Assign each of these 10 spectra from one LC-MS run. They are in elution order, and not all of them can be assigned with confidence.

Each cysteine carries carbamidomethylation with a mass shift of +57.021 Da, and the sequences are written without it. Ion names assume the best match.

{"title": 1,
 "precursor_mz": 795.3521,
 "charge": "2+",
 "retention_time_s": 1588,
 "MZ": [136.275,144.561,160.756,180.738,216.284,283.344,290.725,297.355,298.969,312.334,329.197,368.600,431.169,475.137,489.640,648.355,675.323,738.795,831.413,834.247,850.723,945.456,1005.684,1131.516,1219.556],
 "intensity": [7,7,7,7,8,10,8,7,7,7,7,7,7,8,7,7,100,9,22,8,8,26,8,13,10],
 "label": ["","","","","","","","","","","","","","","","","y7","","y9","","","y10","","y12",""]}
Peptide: GEGGASGENGVPGAM(ox)GAR [60%]

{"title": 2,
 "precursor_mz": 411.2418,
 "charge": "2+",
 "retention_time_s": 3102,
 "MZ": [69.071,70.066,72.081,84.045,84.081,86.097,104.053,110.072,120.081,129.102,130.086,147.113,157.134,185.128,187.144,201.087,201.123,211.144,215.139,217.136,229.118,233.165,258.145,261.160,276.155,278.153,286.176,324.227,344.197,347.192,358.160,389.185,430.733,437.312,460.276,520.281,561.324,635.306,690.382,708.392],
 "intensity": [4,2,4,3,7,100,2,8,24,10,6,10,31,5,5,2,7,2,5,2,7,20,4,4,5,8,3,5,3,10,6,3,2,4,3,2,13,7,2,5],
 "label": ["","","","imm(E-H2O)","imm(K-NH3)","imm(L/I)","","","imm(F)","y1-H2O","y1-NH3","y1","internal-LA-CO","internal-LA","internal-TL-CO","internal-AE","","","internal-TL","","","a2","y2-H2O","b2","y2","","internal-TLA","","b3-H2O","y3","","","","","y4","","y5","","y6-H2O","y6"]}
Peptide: IFTLAEK [99%]
Matched intensity: 79%
Protein: Tyrosine--tRNA ligase (yars1, A0A8C4F954)

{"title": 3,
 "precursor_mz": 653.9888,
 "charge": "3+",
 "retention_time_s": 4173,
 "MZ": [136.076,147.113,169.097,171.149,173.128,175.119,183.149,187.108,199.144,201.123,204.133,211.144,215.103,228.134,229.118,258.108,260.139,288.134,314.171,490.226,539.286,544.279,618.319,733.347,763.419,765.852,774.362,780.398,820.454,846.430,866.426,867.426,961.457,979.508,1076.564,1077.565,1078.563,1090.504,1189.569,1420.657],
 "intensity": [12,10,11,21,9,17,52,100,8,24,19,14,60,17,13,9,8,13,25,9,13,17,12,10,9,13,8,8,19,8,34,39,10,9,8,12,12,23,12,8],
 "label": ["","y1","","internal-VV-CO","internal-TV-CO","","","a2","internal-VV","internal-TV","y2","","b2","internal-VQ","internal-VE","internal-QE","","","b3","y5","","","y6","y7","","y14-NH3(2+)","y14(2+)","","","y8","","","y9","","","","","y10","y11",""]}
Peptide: DVVVQETVEDIDKNGDGK [99%]
Matched intensity: 57%
Protein: EF-hand domain-containing protein (rcn3, A0A8C4DRV7)

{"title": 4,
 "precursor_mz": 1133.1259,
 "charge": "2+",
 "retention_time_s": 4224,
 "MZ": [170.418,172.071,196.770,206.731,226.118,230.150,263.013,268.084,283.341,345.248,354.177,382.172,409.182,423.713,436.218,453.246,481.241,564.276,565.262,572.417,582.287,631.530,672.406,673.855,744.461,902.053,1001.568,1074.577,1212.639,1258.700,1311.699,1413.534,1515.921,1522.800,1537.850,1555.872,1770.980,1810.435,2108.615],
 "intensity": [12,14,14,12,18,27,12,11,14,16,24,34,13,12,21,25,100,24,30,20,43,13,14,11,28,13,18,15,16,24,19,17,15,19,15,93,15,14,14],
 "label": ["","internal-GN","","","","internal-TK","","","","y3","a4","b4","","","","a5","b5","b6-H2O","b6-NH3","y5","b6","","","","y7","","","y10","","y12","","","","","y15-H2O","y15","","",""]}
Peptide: (pyro)-QVGNVTKPTVAISQDGDKVVVK [90%]
Matched intensity: 61%
Protein: Cellular retinoic acid-binding protein 1 (fabp7a, A0A8P4KRT7)

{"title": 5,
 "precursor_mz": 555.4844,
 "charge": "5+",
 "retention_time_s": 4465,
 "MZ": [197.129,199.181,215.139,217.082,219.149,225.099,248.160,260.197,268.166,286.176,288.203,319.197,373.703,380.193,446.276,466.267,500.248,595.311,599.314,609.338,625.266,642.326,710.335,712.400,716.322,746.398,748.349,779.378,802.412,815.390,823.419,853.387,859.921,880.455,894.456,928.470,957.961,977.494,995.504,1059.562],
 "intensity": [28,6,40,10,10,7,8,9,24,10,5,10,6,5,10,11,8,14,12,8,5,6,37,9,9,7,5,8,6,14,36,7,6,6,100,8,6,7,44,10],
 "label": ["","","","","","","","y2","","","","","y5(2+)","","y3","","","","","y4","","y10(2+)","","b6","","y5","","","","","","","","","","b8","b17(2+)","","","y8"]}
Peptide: IVDRIDTDKDGYVSHAELHYWIK [90%]
Matched intensity: 14%
Protein: EF-hand domain-containing protein (rcn3, A0A8C4DRV7)
Looks chimeric with: ITALDEFATK, charge 2, m/z 554.80; its peaks: b2 215.139; y2 248.160; b3 286.176; y3 319.197; y4 466.267; y5 595.311; y6 710.335; y7 823.419; y8 894.456; y9 995.504

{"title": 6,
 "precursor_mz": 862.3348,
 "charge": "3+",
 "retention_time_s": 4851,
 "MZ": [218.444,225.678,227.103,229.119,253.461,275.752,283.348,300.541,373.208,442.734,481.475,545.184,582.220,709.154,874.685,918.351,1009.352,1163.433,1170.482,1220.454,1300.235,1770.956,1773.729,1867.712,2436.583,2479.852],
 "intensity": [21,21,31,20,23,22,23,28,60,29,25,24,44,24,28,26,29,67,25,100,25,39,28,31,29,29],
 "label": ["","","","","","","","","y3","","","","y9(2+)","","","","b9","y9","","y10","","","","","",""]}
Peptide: VDACCCSVGVAWGPECDECPEK [60%]

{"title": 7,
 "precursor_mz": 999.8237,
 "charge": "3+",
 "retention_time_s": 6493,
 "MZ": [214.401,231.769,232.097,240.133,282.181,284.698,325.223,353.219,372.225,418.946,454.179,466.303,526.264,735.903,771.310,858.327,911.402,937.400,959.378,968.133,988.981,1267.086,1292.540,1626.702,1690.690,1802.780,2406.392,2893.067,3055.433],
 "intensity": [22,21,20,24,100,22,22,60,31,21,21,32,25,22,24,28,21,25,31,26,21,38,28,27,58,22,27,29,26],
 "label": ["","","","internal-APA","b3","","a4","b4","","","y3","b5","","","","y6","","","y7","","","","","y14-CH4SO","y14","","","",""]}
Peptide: IAPAIATGNTVVAKPSEMTSVTSWMM(ox)CK [85%]
Matched intensity: 46%
Protein: 2-aminomuconic semialdehyde dehydrogenase (aldh8a1, A0A8C4E694)

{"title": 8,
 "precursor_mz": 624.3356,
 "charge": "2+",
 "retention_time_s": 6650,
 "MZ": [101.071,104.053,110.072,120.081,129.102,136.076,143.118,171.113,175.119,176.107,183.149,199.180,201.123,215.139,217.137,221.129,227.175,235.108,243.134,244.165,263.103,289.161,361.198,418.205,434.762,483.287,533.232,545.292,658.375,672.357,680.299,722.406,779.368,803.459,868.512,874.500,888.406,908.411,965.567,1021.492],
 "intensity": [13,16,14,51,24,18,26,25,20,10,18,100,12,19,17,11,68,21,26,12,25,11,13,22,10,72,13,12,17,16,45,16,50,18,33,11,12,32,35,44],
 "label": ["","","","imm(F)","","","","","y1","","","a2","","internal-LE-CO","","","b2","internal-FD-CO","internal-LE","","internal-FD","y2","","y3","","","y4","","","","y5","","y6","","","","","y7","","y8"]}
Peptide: LLLEVFDENR [99%]
Matched intensity: 53%
Protein: E3 ubiquitin-protein ligase (nedd4a, A0A8C4F3Q4)
Looks chimeric with: GILPPILAETPK, charge 2, m/z 624.88; its peaks: b2 171.113; y2 244.165; y5 545.292; y6 658.375; y8 868.512; y9 965.567

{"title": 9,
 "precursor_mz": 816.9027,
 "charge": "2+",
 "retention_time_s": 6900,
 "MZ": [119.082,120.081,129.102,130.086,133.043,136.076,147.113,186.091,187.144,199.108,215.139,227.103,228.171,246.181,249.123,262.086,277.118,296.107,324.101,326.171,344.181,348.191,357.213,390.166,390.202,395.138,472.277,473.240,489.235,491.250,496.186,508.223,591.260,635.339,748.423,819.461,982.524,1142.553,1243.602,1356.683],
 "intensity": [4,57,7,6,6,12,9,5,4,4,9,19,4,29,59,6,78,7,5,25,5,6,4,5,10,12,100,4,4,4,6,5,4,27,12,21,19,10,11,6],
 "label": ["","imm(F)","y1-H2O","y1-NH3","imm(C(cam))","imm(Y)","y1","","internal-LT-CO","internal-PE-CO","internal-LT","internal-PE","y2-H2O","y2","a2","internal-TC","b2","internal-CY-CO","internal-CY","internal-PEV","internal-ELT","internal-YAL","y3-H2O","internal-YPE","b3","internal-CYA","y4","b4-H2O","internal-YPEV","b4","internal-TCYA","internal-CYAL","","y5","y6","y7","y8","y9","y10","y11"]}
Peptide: FELTCYALYPEVK [99%]
Matched intensity: 98%

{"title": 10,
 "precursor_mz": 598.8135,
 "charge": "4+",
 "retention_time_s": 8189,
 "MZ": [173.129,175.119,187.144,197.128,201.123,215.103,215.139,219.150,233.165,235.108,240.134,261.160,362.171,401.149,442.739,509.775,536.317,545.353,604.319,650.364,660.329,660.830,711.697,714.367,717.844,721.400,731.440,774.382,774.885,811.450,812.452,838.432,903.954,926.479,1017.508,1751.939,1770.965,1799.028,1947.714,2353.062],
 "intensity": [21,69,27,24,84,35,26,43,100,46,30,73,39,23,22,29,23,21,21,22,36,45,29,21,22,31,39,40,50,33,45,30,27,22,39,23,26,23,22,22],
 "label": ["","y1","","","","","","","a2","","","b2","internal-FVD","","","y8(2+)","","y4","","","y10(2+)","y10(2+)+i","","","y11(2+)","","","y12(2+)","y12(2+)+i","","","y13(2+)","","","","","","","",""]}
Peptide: IFVDIEKLDWDTAWDLTRR [90%]
Matched intensity: 40%
Protein: Alpha-1,4 glucan phosphorylase (pygl, A0A8C4IMS3)
Looks chimeric with: HSLLAQAFDFQTFLR, charge 3, m/z 598.65; its peaks: y4 536.317; b6 650.364; b7 721.400; y6 811.450; y7 926.479

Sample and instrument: Organism(s): Dicentrarchus labrax. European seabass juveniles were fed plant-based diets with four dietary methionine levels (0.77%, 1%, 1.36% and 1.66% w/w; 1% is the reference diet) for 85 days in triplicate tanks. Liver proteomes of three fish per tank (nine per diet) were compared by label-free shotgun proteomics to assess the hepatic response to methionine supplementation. Sample details: material: liver; time: 85 days of feeding. The proteins underwent trypsin digestion. Acquired on Q Exactive.